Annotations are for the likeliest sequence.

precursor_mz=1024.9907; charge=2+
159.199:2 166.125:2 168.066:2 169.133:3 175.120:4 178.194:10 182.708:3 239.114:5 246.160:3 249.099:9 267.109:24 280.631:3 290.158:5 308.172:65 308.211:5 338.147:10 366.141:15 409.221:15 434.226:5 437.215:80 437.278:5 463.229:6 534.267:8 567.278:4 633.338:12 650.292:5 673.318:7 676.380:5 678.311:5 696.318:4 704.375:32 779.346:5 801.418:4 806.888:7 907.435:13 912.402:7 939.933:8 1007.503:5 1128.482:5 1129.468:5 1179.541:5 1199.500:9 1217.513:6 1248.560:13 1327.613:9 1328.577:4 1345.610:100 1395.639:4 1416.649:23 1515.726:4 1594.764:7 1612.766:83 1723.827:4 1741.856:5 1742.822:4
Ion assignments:
| m/z | ion |
|---|---|
| 239.11 | int(HE-CO) |
| 249.10 | int(HE-H2O) |
| 267.11 | int(HE) |
| 290.16 | b3-H2O |
| 308.17 | b3 |
| 338.15 | int(AHE) |
| 409.22 | a4 |
| 434.23 | y4 |
| 437.22 | b4 |
| 463.23 | int(HEPV) |
| 534.27 | b5 |
| 567.28 | int(PPEDK) |
| 633.34 | b6 |
| 650.29 | y6 |
| 673.32 | y12^2 |
| 676.38 | a7 |
| 696.32 | int(PPEDKE) |
| 704.38 | b7 |
| 779.35 | y7 |
| 801.42 | b8 |
| 806.89 | y15^2 |
| 907.44 | y8 |
| 939.93 | y17^2 |
| 1248.56 | y11 |
| 1327.61 | y12-H2O |
| 1328.58 | y12-NH3 |
| 1345.61 | y12 |
| 1416.65 | y13 |
| 1515.73 | y14 |
| 1594.76 | y15-H2O |
| 1612.77 | y15 |
| 1723.83 | y16-H2O |
Matches:
1. VAHEPVAPPEDKESESEAK | 99%
Modified residues: none
Molecular formula: C87H137N23O34
Theoretical neutral mass: 2047.9698 Da
Matched intensity: 83%
Bond coverage: 11 of 18
Source protein: Phosphatidate cytidylyltransferase 2 (CDS2, O95674)
Position in protein: 8-26
Protein's organism: Homo sapiens
Observed mass: 2047.967 Da
Residues whose order the peaks leave open: V1-A2, P9-D11, S14-E15, S16-K19

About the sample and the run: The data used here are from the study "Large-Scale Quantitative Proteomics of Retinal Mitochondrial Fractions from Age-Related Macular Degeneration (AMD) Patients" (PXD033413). Sample from Homo sapiens. Sample details: material: retinal pigment epithelium, organelle-enriched fraction; clinical group: early AMD (Minnesota Grading System stage 2). The protein sample was treated with trypsin for digestion. The instrument used was Orbitrap Fusion Lumos.